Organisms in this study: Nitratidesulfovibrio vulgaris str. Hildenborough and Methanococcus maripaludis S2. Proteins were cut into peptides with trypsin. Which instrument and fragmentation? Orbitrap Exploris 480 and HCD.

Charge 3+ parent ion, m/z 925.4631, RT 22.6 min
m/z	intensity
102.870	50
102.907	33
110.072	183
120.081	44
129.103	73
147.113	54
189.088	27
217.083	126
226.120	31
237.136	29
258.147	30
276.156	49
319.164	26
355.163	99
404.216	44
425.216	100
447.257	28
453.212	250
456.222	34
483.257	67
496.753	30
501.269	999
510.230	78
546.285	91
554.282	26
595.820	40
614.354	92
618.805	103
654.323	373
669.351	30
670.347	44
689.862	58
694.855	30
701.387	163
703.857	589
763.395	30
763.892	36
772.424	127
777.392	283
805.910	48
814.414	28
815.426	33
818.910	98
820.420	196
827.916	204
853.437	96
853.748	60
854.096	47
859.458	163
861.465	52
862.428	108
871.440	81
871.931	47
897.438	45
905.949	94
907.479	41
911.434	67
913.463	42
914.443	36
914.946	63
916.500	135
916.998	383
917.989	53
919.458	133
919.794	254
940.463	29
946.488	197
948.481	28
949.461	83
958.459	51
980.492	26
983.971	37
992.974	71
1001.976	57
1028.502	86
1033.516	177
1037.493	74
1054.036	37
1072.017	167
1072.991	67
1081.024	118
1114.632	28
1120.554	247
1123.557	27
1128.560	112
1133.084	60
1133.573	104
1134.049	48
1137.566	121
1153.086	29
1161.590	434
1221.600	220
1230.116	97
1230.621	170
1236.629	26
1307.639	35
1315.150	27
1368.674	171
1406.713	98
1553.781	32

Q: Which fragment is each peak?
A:
501.269	y5
703.857	b14^2
1161.590	y24^2
654.323	b13^2
777.392	b15^2
919.794	precursor-NH3^3
453.212	b4
1120.554	y12
1221.600	y13
827.916	b16^2
946.488	y10
110.072	immonium H
1033.516	y11
1368.674	y14
1230.621	y25^2 iso1
1072.017	b22-H2O^2
701.387	y7
859.458	y9
919.458	precursor-H2O^3
772.424	y8
217.083	b2
1137.566	b23^2
1081.024	b22^2
1128.560	b23-H2O^2
862.428	b17-H2O^2
618.805	b12^2
425.216	a4
355.163	internal PGAE
1406.713	b14
818.910	b16-H2O^2
1230.116	y25^2
853.437	y26^3
905.949	b18-H2O^2
614.354	y6
1028.502	b21-H2O^2
949.461	b19-H2O^2
871.440	b17^2
510.230	b5
1037.493	b21^2
129.103	y1-H2O
992.974	b20-H2O^2
483.257	y5-H2O
911.434	b9
914.946	b18^2
1133.084	y23^2
1001.976	b20^2
147.113	y1
958.459	b19^2
276.156	y2
404.216	y4
120.081	immonium F
1054.036	y21^2
1307.639	b13
456.222	b9^2
1553.781	b15
226.120	internal PGA
258.147	y2-H2O
694.855	b14-H2O^2
1153.086	y24-NH3^2
237.136	internal VH
189.088	a2
554.282	b11^2

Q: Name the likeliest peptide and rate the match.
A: SEVHGGTSRPVEAVFTSSSSASLPGAEK - near certain